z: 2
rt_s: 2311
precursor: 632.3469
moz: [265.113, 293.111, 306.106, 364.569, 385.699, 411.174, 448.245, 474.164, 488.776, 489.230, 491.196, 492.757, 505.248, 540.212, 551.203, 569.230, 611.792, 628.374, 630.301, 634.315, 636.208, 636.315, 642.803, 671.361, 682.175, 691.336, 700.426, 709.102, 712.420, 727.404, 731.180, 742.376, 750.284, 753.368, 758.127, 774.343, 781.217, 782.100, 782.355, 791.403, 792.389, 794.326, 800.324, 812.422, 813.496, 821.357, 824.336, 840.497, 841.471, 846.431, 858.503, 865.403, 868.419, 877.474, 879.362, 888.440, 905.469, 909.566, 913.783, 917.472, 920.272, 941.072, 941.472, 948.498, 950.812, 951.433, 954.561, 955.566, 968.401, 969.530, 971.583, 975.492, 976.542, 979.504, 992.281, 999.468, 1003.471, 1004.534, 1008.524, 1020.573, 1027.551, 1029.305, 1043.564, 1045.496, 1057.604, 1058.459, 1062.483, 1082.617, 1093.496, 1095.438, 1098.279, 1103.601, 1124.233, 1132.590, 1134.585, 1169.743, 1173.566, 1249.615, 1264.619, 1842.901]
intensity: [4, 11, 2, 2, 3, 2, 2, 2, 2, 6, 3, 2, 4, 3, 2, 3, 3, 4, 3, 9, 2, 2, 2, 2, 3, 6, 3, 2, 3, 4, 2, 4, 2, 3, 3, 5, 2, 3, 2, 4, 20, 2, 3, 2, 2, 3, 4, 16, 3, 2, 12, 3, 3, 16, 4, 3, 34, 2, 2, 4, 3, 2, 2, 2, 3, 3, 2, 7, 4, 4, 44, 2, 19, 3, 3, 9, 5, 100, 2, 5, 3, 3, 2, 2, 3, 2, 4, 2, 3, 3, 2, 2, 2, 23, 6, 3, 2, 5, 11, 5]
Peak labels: 858.503 = y(7), 971.583 = y(8) +I, 293.111 = b(2) +YE, 691.336 = b(5) +IER, 792.389 = b(6) +T, 905.469 = b(7) +I, 1004.534 = b(8) +V, 1132.590 = b(9) +Q, 840.497 = y(7)-H2O, 841.471 = y(7)-NH3, 954.561 = y(8)-NH3, 1082.617 = y(9)-H2O, 888.440 = b(7)-NH3, 265.113 = a(2), 877.474 = a(7), 976.542 = a(8)
Suggested sequence: YEIERTIVQL [99%]
Modifications: none
Mass error: -6.2 ppm
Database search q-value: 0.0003
Source protein: Pre-mRNA-splicing factor SPF27 (BCAS2, O75934)
Measured neutral mass: 1262.679 Da
Stretches of unproven order: Y1-E2, E4-R5

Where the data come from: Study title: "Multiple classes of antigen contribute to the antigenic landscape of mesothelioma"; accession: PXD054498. The sample was sourced from Homo sapiens. Sample details: material: pleural effusion cells; clinical group: epithelioid malignant pleural mesothelioma; extract: HLA class I peptides (W6/32 immunoprecipitation). These peptides were analyzed without prior protease digestion. The mass spectrometer used for acquisition was Bruker Daltonics timsTOF series.